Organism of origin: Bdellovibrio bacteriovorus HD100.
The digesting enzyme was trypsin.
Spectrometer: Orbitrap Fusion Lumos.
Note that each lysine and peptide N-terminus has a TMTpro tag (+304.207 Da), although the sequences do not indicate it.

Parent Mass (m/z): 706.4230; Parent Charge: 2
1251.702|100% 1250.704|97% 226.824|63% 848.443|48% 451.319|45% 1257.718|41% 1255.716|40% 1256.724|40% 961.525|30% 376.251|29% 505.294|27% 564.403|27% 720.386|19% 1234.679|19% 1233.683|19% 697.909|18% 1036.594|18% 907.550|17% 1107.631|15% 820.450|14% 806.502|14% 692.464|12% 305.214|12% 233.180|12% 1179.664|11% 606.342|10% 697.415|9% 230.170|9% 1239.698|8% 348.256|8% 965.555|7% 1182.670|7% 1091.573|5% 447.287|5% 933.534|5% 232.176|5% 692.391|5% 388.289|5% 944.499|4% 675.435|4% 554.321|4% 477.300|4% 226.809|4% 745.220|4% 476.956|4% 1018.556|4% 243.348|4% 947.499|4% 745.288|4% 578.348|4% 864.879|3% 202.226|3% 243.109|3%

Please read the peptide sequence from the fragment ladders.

A neutral mass of 1410.831 Da follows from the precursor at m/z 706.4230 with charge 2+.

Take water plus a proton (19.018) as the start and read the y series from the C-terminus:
y1 451.319: +432.301 = K(+304.21)
y2 564.403: +113.084 = L/I
y3 692.464: +128.061 = Q
y4 806.502: +114.038 = N
y5 907.550: +101.048 = T
y6 1036.594: +129.044 = E
Going from the last y ion to the whole peptide (MH+): 375.24 = A with the terminal +304.21

The b series is read from the N-terminus and starts from a proton (1.007):
b1 376.251: +375.244 = A with the terminal +304.21
b2 505.294: +129.043 = E
b3 606.342: +101.048 = T
b4 720.386: +114.044 = N
b5 848.443: +128.057 = Q
b6 961.525: +113.082 = L/I
Interval from the last b ion to the full peptide (MH+ less H2O): 432.30 = K(+304.21)

The matched peptide reads AETNQLK and has a calculated mass of 1410.833 Da. The steps do not tell L from I, so the letters chosen there are not shown by the ladders.

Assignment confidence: confident, 99%
Marked peaks: y1+ +K = 451.319 | y2+ +L = 564.403 | y3+ +Q = 692.464 | y4+ +N = 806.502 | y5+ +T = 907.550 | y6+ +E = 1036.594 | b1+ +A = 376.251 | b2+ +E = 505.294 | b3+ +T = 606.342 | b4+ +N = 720.386 | b5+ +Q = 848.443 | b6+ +L = 961.525 | y3-NH3+ = 675.435 | b6-NH3+ = 944.499 | a1+ = 348.256 | a2+ = 477.300 | a3+ = 578.348 | a4+ = 692.391 | a5+ = 820.450 | a6+ = 933.534 | parent-H2O++ = 697.415 | parent-NH3++ = 697.909 | intact tag = 305.214